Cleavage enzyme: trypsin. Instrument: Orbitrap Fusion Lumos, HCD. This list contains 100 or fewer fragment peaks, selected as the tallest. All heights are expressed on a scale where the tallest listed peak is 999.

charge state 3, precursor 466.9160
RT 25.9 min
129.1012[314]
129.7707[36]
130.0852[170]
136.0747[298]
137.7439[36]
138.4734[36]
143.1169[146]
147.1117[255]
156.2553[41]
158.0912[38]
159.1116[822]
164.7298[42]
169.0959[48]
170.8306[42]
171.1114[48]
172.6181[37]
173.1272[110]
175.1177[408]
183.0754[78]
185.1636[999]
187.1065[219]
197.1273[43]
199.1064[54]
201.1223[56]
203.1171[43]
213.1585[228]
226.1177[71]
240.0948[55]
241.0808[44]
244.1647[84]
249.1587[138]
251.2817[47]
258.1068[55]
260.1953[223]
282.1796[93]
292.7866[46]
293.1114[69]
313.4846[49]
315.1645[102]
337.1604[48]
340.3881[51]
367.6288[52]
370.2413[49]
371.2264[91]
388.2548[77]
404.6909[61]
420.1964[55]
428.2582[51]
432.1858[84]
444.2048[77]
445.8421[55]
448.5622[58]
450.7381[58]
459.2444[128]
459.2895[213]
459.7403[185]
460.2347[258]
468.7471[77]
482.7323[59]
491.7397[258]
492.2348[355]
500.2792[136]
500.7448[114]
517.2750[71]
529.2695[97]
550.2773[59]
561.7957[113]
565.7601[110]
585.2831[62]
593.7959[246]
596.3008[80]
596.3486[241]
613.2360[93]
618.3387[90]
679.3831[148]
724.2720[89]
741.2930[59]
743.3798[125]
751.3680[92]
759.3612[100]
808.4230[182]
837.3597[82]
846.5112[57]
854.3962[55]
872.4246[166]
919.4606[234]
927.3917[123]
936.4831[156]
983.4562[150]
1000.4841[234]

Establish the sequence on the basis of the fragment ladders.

Precursor: m/z 466.9160; charge: 3+; neutral mass: 1397.726 Da.

In the y series, reading runs from the C-terminus and begins at water plus a proton (19.018):
y1 147.1117: +128.0939 = K
y2 260.1953: +113.0836 = L/I
y3 388.2548: +128.0595 = Q
y4 459.2895: +71.0347 = A
y5 596.3486: +137.0591 = H
y6 743.3798: +147.0312 = M(+15.99)
y7 872.4246: +129.0448 = E
y8 1000.4841: +128.0595 = Q
The gap from the last y ion to the whole peptide (MH+) is 398.25, which corresponds to residues left unassigned

What the steps support is [398.25]QEM(ox)HAQLK; they leave the rest open. Read L as L or I.

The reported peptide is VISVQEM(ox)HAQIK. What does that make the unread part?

- VISV: calculated 398.253, observed 398.25
Total: 1397.734 Da calculated, 1397.726 Da from the precursor.

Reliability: confident
Peak assignments:
129.1012: y(1)-H2O+
130.0852: y(1)-NH3+
147.1117: y(1)+
185.1636: a(2)+
213.1585: b(2)+
260.1953: y(2)+
282.1796: b(3)-H2O+
315.1645: internal SVQ
337.1604: internal HAQ
370.2413: y(3)-H2O+
371.2264: y(3)-NH3+
388.2548: y(3)+
444.2048: internal SVQE
459.2895: y(4)+
468.7471: y(8)-CH4SO++
491.7397: y(8)-H2O++
492.2348: y(8)-NH3++
500.7448: y(8)++
550.2773: y(9)++
561.7957: y(10)-CH4SO++
585.2831: y(10)-NH3++
593.7959: y(10)++
596.3486: y(5)+
679.3831: y(6)-CH4SO+
743.3798: y(6)+
808.4230: y(7)-CH4SO+
872.4246: y(7)+
936.4831: y(8)-CH4SO+
983.4562: y(8)-NH3+
1000.4841: y(8)+